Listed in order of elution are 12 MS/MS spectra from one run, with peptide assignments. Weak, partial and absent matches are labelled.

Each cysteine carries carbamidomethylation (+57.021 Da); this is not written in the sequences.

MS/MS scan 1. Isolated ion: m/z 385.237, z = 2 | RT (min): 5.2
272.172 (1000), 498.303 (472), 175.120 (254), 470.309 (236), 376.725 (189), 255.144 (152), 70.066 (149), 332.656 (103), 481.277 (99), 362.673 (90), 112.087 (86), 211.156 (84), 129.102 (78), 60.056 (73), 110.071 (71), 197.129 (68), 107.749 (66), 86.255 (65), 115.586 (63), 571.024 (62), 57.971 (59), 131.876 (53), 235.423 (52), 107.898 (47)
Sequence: KGQAIPR
Probability: 70%
What each peak is: {"immonium P": 70.07, "immonium R-NH3": 112.09, "y(1)": 175.12, "y(2)-NH3": 255.14, "y(2)": 272.17, "prec-NH3^2": 376.73, "a(5)": 470.31, "b(5)-NH3": 481.28, "b(5)": 498.30}

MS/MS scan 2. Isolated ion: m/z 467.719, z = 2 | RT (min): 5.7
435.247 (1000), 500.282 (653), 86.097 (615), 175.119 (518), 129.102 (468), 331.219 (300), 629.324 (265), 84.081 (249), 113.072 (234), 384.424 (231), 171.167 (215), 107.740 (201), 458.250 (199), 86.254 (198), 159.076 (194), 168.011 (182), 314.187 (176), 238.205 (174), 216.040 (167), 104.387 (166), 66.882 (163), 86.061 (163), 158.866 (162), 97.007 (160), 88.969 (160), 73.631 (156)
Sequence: GTM(+15.99)EPVER
Probability: 99%
PTMs: oxidation on M3
Share of listed intensity explained: 22%
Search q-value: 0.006
What each peak is: {"b(2)": 159.08, "y(1)": 175.12, "y(4)": 500.28, "y(5)": 629.32}

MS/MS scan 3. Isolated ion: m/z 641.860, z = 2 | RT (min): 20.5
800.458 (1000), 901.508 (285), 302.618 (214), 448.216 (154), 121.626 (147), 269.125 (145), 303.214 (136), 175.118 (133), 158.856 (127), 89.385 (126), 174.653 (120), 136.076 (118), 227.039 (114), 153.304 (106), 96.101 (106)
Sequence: GPNLTPISAEKR
Probability: 90%
PTMs: none
Share of listed intensity explained: 56%
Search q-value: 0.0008
What each peak is: {"y(1)": 175.12, "b(3)": 269.13, "y(2)": 303.21, "y(7)": 800.46, "y(8)": 901.51}

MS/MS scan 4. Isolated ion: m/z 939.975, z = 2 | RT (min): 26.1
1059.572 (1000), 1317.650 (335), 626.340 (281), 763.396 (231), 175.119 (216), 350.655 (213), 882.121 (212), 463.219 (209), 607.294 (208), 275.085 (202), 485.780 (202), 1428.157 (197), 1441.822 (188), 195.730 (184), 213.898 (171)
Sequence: FSLDVEEPAKHSNHLR
Probability: 90%
PTMs: none
Share of listed intensity explained: 56%
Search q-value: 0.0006
What each peak is: {"y(1)": 175.12, "b(4)": 463.22, "y(5)": 626.34, "y(6)": 763.40, "y(9)": 1059.57, "y(11)": 1317.65}

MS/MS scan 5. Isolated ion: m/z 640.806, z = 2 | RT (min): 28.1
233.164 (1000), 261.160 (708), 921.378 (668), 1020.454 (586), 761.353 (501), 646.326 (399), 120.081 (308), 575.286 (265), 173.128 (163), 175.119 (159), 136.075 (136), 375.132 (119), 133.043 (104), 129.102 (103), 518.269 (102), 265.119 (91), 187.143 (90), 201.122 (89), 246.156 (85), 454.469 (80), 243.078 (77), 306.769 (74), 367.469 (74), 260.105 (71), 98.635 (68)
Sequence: FIVCDAGGSQAR
Probability: 99%
PTMs: only the fixed ones
Share of listed intensity explained: 83%
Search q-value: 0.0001
What each peak is: {"immonium F": 120.08, "immonium C(cam)": 133.04, "y(1)": 175.12, "a(2)": 233.16, "y(2)": 246.16, "int VC": 260.11, "b(2)": 261.16, "int VCD": 375.13, "y(5)": 518.27, "y(6)": 575.29, "y(7)": 646.33, "y(8)": 761.35, "y(9)": 921.38, "y(10)": 1020.45}

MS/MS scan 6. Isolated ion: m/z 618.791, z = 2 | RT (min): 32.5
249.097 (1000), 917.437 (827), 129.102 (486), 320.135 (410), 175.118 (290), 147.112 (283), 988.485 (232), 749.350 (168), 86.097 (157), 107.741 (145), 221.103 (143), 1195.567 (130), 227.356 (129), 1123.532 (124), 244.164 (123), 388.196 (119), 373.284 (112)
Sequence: (-17.03)-QHAPASNPFER
Probability: 90%
PTMs: cyclisation to pyroglutamate on the N-terminus
Share of listed intensity explained: 63%
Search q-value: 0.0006
What each peak is: {"y(1)": 175.12, "a(2)": 221.10, "b(2)": 249.10, "b(3)": 320.14, "y(6)": 749.35, "y(8)": 917.44, "y(9)": 988.49}

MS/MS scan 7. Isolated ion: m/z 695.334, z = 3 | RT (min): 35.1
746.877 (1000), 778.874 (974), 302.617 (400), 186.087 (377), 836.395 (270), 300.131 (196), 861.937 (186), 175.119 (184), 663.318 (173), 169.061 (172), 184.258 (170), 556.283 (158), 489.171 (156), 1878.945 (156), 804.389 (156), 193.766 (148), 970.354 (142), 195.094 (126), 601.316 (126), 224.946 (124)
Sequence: GQNLDPEEVRKM(+15.99)DAYFR
Probability: 90%
PTMs: oxidation on M12
Share of listed intensity explained: 67%
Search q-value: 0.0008
What each peak is: {"b(2)-NH3": 169.06, "y(1)": 175.12, "b(2)": 186.09, "b(3)": 300.13, "y(4)": 556.28, "y(9)^2": 601.32, "y(12)-CH4SO^2": 746.88, "y(12)^2": 778.87, "y(13)-CH4SO^2": 804.39, "y(13)^2": 836.40}

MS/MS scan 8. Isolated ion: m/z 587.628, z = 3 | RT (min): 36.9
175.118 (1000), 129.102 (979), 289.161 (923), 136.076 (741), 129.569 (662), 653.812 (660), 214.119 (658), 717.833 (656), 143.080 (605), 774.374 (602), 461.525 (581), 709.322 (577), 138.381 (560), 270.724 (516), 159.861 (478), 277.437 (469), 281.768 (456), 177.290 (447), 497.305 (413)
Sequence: AAALQAGFLRDENDNR
Probability: 90%
PTMs: none
Share of listed intensity explained: 47%
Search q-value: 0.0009
What each peak is: {"b(2)": 143.08, "y(1)": 175.12, "b(3)": 214.12, "y(2)": 289.16, "y(11)^2": 653.81, "y(12)-NH3^2": 709.32, "y(12)^2": 717.83, "y(13)^2": 774.37}

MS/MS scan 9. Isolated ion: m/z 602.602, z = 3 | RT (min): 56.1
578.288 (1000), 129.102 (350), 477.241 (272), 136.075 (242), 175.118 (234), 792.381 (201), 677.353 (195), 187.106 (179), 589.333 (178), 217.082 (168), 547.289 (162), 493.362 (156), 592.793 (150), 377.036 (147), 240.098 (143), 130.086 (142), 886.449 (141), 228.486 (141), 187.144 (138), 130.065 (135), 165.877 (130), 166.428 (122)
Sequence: DTSNASSFGFDVTSSQR
Probability: 90%
PTMs: none
Share of listed intensity explained: 44%
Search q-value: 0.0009
What each peak is: {"y(1)": 175.12, "b(2)": 217.08, "y(4)": 477.24, "y(5)": 578.29, "y(6)": 677.35, "y(7)": 792.38}

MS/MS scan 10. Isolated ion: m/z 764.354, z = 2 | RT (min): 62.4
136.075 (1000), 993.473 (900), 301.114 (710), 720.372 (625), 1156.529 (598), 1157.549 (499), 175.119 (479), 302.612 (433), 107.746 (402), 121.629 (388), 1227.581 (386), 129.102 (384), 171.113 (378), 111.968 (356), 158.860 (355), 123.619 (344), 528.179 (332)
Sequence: DGQAYSWGFNVQR
Probability: 90%
PTMs: none
Share of listed intensity explained: 55%
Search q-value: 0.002
What each peak is: {"immonium Y": 136.08, "y(1)": 175.12, "b(3)": 301.11, "y(6)": 720.37, "y(8)": 993.47, "y(9)": 1156.53, "y(10)": 1227.58}

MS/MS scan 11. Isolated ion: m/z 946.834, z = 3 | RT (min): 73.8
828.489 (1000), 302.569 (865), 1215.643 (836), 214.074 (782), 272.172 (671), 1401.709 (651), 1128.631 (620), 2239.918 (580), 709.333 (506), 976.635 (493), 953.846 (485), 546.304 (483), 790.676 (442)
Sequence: LTHNKPGTGALLSFADSNWGLSISVPR
Probability: 60%
What each peak is: {"y(2)": 272.17, "y(8)": 828.49, "y(10)": 1128.63, "y(11)": 1215.64, "y(13)": 1401.71}

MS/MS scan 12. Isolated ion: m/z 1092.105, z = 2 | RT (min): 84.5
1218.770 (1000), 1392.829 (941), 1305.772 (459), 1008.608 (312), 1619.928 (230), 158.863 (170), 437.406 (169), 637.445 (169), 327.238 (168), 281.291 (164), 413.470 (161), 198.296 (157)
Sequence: STIDFNISSPLPVIASGLPVR
Probability: 90%
PTMs: none
Share of listed intensity explained: 24%
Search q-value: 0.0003
What each peak is: {"y(10)": 1008.61, "y(13)": 1305.77, "y(16)": 1619.93}

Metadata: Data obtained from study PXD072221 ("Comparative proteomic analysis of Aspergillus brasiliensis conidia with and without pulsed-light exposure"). Origin (species): Aspergillus brasiliensis CBS 101740. Sample conditions: strain: CBS 101740; material: conidia; treatment: untreated control; dose: 0 J/cm2. Cleavage enzyme: trypsin. Instrument used: Q Exactive HF.